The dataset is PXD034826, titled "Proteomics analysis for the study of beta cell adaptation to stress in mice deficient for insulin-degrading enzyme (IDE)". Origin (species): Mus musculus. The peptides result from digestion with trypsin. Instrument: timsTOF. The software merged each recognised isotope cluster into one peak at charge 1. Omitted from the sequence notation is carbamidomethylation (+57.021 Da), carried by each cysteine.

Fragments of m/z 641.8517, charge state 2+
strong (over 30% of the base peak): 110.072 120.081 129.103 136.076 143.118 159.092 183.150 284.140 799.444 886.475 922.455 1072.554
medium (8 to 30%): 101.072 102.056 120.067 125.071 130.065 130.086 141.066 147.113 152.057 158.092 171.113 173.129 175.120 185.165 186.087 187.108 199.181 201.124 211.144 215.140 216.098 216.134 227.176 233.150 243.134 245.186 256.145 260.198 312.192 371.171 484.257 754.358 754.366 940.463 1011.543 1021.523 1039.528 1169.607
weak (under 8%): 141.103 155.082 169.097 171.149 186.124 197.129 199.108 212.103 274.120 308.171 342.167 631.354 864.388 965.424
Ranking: {"LPWSPAQINTR": "almost certain"}
Molecular formula: C58H91N17O16; Calculated mass: 1281.6830 Da; Peptide ends: one end was not made by the enzyme
Fragment assignments: imm Q = 101.07, y1-17 = 158.09, imm W = 159.09, y1 = 175.12, a2 = 183.15, b2 = 211.14, int PWS = 371.17, b4 = 484.26, y5 = 631.35, y7 = 799.44, y8 = 886.48, y9 = 1072.55, y10 = 1169.61